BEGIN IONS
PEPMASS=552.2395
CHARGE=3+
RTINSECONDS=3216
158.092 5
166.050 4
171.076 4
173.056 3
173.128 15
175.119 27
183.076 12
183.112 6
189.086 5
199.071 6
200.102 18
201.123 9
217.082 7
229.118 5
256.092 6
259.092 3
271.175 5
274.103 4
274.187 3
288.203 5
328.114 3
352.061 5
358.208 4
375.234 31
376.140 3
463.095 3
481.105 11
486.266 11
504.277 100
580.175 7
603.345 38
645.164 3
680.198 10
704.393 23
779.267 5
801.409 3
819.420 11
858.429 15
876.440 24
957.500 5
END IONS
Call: AQC[Cysteinyl]EEVGDTVESLR
Posterior probability: 85%
Close rivals: anything else (confidence 15%)
PTMs: cysteinylation on C3
Chemical formula: C64H107N19O28S2
Precursor error: -0.5 ppm
Explained intensity: 96%
Bonds covered: 10 of 13
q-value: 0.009
Precursor neutral mass: 1653.697 Da
Residues whose order the peaks leave open: A1-Q2, C3-E5
Peak annotations:
y4 504.277
y5 603.345
y3 375.234
y1 175.119
y8 876.440
y6 704.393
b2 200.102
y8-H2O 858.429
int. TV-CO 173.128
b2-NH3 183.076
y7 819.420
int. C[Cysteinyl]EE 481.105
y4-H2O 486.266
b5 680.198
int. TV 201.123
int. C[Cysteinyl]EEV 580.175
int. DT 217.082
int. DT-H2O 199.071
int. GDT-H2O 256.092
int. TV-H2O 183.112
y1-NH3 158.092
int. EV 229.118
y2-NH3 271.175
y2 288.203
y9-H2O 957.500
b6 779.267
int. C[Cysteinyl]E 352.061
int. DT-CO 189.086
int. GDT 274.103
y3-NH3 358.208
int. GD 173.056
int. EE 259.092
y7-H2O 801.409
int. C[Cysteinyl]EE-H2O 463.095

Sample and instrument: Species listed for the study: Homo sapiens and Doryteuthis pealeii. Peptides were generated by digestion with trypsin. The instrument in this experiment was Orbitrap Exploris 480; ions were fragmented by HCD.